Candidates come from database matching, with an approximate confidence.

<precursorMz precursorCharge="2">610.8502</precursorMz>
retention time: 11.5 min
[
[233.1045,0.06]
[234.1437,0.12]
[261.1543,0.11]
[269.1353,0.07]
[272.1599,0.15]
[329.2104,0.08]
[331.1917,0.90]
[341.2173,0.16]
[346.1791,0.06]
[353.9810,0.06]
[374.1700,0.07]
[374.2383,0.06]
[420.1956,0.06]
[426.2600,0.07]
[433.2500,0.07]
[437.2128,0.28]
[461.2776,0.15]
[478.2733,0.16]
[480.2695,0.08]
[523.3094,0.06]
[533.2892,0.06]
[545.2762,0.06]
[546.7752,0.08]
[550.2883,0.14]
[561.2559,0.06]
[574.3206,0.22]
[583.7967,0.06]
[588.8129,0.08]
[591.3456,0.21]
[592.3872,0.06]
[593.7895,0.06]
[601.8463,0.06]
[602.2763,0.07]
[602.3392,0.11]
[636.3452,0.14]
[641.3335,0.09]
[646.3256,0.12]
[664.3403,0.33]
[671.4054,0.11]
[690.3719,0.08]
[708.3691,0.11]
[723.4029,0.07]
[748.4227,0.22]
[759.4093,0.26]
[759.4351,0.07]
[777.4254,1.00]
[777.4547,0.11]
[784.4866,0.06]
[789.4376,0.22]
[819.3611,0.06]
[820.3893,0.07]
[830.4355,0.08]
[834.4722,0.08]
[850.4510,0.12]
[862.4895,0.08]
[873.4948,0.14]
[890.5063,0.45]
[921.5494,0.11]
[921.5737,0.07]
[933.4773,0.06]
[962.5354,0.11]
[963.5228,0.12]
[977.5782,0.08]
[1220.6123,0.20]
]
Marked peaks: [(234.14, "y2+"), (272.16, "a2+"), (341.22, "INL internal"), (437.21, "b3+"), (461.28, "y8++"), (478.27, "LHIN internal"), (601.85, "prec-H2O++"), (602.34, "prec-NH3++"), (636.35, "a5+"), (646.33, "b5-H2O+"), (664.34, "b5+"), (671.41, "y6+"), (759.41, "b6-H2O+"), (777.43, "b6+"), (784.49, "y7+"), (890.51, "b7+"), (921.55, "y8+")]
Match: [Carbamidomethyl]-ELHINLIPSK [0.70]; alternatively something unlisted [0.30]

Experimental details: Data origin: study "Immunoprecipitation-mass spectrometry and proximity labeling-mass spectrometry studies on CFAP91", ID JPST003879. The analysed material came from Mus musculus. Sample conditions: method: nanoLC-MS/MS, timsTOF Pro. Proteins were digested with trypsin.